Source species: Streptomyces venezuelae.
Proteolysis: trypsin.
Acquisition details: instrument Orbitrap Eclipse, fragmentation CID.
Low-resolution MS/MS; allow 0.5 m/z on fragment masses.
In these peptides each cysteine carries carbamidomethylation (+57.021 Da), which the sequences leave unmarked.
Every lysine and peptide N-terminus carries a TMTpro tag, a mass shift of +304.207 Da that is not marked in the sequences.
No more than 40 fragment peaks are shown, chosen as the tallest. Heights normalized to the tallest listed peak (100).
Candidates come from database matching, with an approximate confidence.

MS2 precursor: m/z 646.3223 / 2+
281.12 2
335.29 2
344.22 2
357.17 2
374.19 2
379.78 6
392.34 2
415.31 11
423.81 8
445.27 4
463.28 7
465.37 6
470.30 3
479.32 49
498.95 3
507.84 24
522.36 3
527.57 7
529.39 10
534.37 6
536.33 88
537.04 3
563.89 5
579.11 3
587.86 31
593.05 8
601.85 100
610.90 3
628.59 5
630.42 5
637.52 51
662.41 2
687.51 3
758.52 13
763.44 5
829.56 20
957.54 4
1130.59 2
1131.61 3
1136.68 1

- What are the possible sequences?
  SHTGAAQGGMA
Match confidence: 99%

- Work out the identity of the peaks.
  335.29 [y4] | 463.28 [y5 +Q] | 534.37 [y6 +A] | 662.41 [y8 +GA] | 763.44 [y9 +T] | 392.34 [b1 +S] | 529.39 [b2 +H] | 630.42 [b3 +T] | 687.51 [b4 +G] | 758.52 [b5 +A] | 379.78 [b5²⁺] | 829.56 [b6 +A] | 415.31 [b6²⁺] | 957.54 [b7 +Q] | 479.32 [b7²⁺] | 507.84 [b8²⁺ +G] | 536.33 [b9²⁺ +G] | 601.85 [b10²⁺ +M] | 445.27 [y5-H2O] | 593.05 [b10-H2O²⁺] | 637.52 [prec-H2O²⁺]

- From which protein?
  Succinate dehydrogenase flavoprotein subunit (DEJ50_20115, A0A5P2D6F6), residues 41 to 51; the same sequence is also encoded elsewhere (other genes: 5).

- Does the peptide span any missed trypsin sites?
  None.